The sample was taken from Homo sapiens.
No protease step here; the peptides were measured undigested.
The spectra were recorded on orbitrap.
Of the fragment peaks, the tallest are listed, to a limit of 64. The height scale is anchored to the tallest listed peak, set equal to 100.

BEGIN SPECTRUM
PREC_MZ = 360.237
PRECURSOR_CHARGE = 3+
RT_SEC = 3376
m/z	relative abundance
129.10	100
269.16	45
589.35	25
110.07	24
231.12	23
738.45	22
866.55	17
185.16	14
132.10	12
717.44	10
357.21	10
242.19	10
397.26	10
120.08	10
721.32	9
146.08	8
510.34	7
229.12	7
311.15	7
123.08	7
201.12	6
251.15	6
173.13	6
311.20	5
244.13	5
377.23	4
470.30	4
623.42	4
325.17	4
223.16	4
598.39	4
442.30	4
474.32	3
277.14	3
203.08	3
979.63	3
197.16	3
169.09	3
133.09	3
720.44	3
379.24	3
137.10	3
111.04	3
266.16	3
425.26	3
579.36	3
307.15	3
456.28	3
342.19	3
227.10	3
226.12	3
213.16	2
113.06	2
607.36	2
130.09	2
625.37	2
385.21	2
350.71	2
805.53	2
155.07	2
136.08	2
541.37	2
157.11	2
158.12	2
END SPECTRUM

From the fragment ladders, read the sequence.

The precursor's neutral mass is 1077.689 Da, given m/z 360.237 and charge 3+.

y ions, from the C-terminus, starting at water plus a proton (19.018):
y1 132.10: +113.08 = L/I
y2 269.16: +137.06 = H
y3 397.26: +128.10 = K
y4 510.34: +113.08 = L/I
y5 623.42: +113.08 = L/I
y6 738.45: +115.03 = D
y7 866.55: +128.10 = K
y8 979.63: +113.08 = L/I
The whole peptide (MH+) lies 99.07 above the last y ion, matching V

b ions, from the N-terminus, starting at a proton (1.007):
b2 213.16: +212.15 = possibly L/I + V (order not shown)
b4 456.28: +243.12 = possibly D + K, or G + W, or R + S (order not shown)

The matching sequence is VLKDILKHL, which has a calculated mass of 1077.691 Da. The masses do not tell L from I, so that choice is not read from the ladders.

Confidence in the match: 99%
Fragment matches: imm H = 110.07 | y1 = 132.10 | a2 = 185.16 | b2 = 213.16 | y2-H2O = 251.15 | y2 = 269.16 | internal LKD = 357.21 | y3-H2O = 379.24 | y3 = 397.26 | y7-NH3++ = 425.26 | b4 = 456.28 | internal LKDI = 470.30 | y4 = 510.34 | y5 = 623.42 | y6-H2O = 720.44 | y6 = 738.45 | y7 = 866.55 | y8 = 979.63